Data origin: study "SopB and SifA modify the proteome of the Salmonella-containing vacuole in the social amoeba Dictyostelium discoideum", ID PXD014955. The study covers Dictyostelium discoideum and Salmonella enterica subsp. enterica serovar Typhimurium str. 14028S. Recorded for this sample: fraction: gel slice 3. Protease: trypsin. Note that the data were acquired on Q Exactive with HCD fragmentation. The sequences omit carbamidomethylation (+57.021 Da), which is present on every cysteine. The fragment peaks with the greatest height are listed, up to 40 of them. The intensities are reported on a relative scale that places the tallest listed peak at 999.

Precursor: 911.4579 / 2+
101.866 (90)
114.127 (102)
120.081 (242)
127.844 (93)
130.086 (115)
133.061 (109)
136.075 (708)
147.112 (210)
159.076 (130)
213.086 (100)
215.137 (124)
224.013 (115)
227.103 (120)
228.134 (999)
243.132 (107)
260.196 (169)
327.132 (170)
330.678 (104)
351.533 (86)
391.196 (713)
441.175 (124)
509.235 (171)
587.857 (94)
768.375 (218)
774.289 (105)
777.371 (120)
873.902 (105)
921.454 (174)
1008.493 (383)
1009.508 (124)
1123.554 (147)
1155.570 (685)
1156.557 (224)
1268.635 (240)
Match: INYYIFSGDFNDLIK 0.99
Modified residues: none; Formula: C87H124N18O25; Monoisotopic mass: 1820.8985 Da; Precursor error: +1.5 ppm; Matched intensity: 66%; Precursor neutral mass: 1820.901 Da; Residues whose order the peaks leave open: I1-N2, G8-L13
Fragment ions:
228.134: b2
391.196: b3
136.075: Imm-Y
1155.570: y10
1008.493: y9
120.081: Imm-F
1268.635: y11
147.112: y1
921.454: y8
327.132: int YY
260.196: y2
441.175: int NYY
130.086: y1-17